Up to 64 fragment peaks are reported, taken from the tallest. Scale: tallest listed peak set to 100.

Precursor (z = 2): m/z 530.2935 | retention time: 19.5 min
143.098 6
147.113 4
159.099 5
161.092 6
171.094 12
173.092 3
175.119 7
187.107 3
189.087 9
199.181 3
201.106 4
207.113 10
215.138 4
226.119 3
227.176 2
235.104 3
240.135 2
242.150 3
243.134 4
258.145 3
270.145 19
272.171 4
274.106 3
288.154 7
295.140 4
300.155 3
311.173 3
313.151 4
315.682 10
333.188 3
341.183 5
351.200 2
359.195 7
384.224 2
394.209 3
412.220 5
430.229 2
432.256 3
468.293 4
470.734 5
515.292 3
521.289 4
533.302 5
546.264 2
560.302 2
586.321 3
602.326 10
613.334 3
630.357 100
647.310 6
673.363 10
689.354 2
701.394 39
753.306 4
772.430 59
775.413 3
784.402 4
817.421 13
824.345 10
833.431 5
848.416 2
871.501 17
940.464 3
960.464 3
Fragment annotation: 175.119 = y1 +R | 333.188 = y3 +AS | 432.256 = y4 +V | 533.302 = y5 +T | 630.357 = y6 +P | 315.682 = y6²⁺ | 701.394 = y7 +A | 351.200 = y7²⁺ | 772.430 = y8 +A | 871.501 = y9 +V | 189.087 = b2 +TS | 288.154 = b3 +V | 359.195 = b4 +A | 430.229 = b5 +A | 515.292 = y5-H2O | 613.334 = y6-NH3 | 270.145 = b3-H2O | 341.183 = b4-H2O | 412.220 = b5-H2O | 161.092 = a2 | 521.289 = parent-H2O²⁺ | 187.107 = internal-SV | 240.135 = internal-AAP | 242.150 = internal-VAA | 258.145 = internal-SVA
Best hit: TSVAAPTVASR
Posterior probability: 0.99
Molecular formula: C44H78N14O16; Precursor mass error: +0.4 ppm; Share of listed intensity explained: 65%; Observed mass: 1058.572 Da; Residues whose order the peaks leave open: T1-S2, A9-S10

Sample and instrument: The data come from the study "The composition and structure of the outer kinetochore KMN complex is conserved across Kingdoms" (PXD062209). This sample is of Arabidopsis thaliana origin. Recorded for this sample: material: cell suspension culture; extract: GSrhino affinity purification, on-bead digest. Enzyme: trypsin. For these measurements the instrument was Q Exactive.